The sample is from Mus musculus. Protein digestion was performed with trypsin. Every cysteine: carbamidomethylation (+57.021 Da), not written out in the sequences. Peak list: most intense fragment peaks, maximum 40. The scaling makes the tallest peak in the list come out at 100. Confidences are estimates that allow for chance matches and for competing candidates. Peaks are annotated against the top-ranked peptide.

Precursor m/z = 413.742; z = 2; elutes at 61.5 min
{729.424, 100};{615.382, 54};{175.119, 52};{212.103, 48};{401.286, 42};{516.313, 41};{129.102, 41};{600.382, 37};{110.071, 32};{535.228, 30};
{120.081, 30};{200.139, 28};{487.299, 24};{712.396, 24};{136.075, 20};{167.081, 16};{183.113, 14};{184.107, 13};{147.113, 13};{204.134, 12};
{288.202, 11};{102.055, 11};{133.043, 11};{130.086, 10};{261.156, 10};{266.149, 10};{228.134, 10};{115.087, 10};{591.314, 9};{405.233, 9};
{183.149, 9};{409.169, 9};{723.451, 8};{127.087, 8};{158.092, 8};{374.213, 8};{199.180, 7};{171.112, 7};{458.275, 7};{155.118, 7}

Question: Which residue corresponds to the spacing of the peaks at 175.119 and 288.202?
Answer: With a residue mass of 113.084, leucine or isoleucine (L/I) matches the gap of 113.083.

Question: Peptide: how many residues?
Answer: A total of 7 residues.

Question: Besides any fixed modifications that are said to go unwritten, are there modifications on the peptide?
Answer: Negative.

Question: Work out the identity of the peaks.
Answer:
175.119 y1
288.202 y2
401.286 y3
516.313 y4
615.382 y5
729.424 y6
212.103 b2
158.092 y1-NH3
712.396 y6-NH3
409.169 b4-NH3
184.107 a2
405.233 prec-NH3++

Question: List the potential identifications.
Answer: PNVDLIR
Estimated confidence: 99%

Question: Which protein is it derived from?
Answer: Lysosome membrane protein 2 (Scarb2, O35114), residues 128 to 134.

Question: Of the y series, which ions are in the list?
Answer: y1, y2, y3, y4, y5 and y6.

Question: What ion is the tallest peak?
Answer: mz=729.424; ion=y6; description=the last 6 residues (NVDLIR), charge 1+

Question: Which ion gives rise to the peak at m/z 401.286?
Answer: m/z 401.286 represents y3, namely the last 3 residues (LIR), charge 1+.